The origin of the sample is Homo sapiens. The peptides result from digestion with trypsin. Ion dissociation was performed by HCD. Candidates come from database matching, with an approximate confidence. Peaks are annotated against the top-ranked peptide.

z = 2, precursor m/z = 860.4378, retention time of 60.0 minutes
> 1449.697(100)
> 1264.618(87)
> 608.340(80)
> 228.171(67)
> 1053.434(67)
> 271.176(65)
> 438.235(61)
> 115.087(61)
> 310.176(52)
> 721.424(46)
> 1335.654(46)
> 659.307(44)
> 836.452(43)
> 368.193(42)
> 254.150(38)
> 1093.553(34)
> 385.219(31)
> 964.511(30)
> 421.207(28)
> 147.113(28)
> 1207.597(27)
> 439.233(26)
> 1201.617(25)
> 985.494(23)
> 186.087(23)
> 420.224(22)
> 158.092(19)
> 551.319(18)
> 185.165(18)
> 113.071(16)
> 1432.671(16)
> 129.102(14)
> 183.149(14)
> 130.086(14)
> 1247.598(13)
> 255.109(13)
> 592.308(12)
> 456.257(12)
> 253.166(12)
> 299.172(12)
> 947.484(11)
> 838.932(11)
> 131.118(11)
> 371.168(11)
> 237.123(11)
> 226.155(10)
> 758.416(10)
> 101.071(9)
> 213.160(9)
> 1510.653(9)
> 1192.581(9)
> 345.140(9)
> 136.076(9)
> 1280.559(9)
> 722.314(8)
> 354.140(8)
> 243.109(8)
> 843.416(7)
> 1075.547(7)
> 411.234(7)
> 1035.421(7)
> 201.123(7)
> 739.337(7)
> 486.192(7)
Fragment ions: y1 = 147.113; y2 = 310.176; y3 = 438.235; y4 = 551.319; y5 = 608.340; y6 = 721.424; y7 = 836.452; y8 = 964.511; y9 = 1093.553; y10 = 1207.597; y11 = 1264.618; y12 = 1335.654; y13 = 1449.697; b2 = 271.176; b3 = 385.219; b4 = 456.257; y1-H2O = 129.102; y1-NH3 = 130.086; y3-H2O = 420.224; y3-NH3 = 421.207; y8-NH3 = 947.484; y9-H2O = 1075.547; y11-NH3 = 1247.598; y13-NH3 = 1432.671; b2-H2O = 253.166; b2-NH3 = 254.150; b3-NH3 = 368.193; b4-NH3 = 439.233; b7-NH3 = 739.337; int(NA-CO) = 158.092; int(NA) = 186.087; int(NAG) = 243.109; int(GIQ) = 299.172; immonium Q = 101.071; immonium Y = 136.076
ID: LR(+0.98)NAGNEQDLGIQYK (prob. 99%)
PTMs: citrullination on R2 | Molecular formula: C73H118N22O26 | Precursor error: +1.3 ppm | Intensity explained: 68% | Cleavages seen: 13 of 14 | Taxon: Homo sapiens